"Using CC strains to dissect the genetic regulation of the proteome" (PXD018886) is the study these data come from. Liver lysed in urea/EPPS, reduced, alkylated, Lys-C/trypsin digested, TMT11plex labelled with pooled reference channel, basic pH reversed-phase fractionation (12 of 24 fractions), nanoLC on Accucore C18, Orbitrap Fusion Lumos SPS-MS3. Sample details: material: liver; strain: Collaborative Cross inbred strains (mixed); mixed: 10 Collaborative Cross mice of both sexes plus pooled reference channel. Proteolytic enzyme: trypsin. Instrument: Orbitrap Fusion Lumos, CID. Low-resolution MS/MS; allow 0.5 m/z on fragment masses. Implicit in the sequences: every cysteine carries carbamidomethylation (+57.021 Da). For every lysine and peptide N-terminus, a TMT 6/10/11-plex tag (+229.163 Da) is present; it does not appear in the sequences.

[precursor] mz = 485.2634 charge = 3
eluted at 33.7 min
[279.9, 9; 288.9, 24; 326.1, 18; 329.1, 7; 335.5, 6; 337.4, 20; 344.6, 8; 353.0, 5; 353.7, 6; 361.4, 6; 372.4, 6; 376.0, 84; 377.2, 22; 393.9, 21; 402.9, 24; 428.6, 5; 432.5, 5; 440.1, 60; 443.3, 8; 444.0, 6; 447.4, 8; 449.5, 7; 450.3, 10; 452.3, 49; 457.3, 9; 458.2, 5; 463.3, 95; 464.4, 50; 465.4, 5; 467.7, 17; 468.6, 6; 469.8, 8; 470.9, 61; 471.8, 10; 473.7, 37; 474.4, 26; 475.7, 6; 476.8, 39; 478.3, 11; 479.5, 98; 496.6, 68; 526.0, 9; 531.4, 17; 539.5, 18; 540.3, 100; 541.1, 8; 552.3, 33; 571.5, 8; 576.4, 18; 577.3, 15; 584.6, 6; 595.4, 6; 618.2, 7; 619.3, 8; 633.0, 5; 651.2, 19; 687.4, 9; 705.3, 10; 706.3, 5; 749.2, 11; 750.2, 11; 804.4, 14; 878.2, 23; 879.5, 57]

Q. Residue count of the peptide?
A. Its length is 8 residues.

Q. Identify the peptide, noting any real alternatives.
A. SDWMELSK [high, 98%]

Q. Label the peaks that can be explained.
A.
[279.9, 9 [?]; 288.9, 24 [y3++]; 326.1, 18 [?]; 329.1, 7 [?]; 335.5, 6 [?]; 337.4, 20 [?]; 344.6, 8 [?]; 353.0, 5 [?]; 353.7, 6 [?]; 361.4, 6 [?]; 372.4, 6 [?]; 376.0, 84 [y1]; 377.2, 22 [y1 isotope]; 393.9, 21 [?]; 402.9, 24 [?]; 428.6, 5 [?]; 432.5, 5 [?]; 440.1, 60 [b5++]; 443.3, 8 [?]; 444.0, 6 [?]; 447.4, 8 [?]; 449.5, 7 [?]; 450.3, 10 [?]; 452.3, 49 [?]; 457.3, 9 [?]; 458.2, 5 [?]; 463.3, 95 [y2]; 464.4, 50 [?]; 465.4, 5 [?]; 467.7, 17 [?]; 468.6, 6 [?]; 469.8, 8 [?]; 470.9, 61 [?]; 471.8, 10 [?]; 473.7, 37 [?]; 474.4, 26 [?]; 475.7, 6 [?]; 476.8, 39 [?]; 478.3, 11 [?]; 479.5, 98 [parent-H2O+++]; 496.6, 68 [b6++]; 526.0, 9 [?]; 531.4, 17 [?]; 539.5, 18 [b7++]; 540.3, 100 [?]; 541.1, 8 [?]; 552.3, 33 [?]; 571.5, 8 [?]; 576.4, 18 [y3]; 577.3, 15 [?]; 584.6, 6 [?]; 595.4, 6 [?]; 618.2, 7 [b3]; 619.3, 8 [?]; 633.0, 5 [?]; 651.2, 19 [?]; 687.4, 9 [?]; 705.3, 10 [y4]; 706.3, 5 [y4 isotope]; 749.2, 11 [b4]; 750.2, 11 [?]; 804.4, 14 [?]; 878.2, 23 [b5]; 879.5, 57 [?]]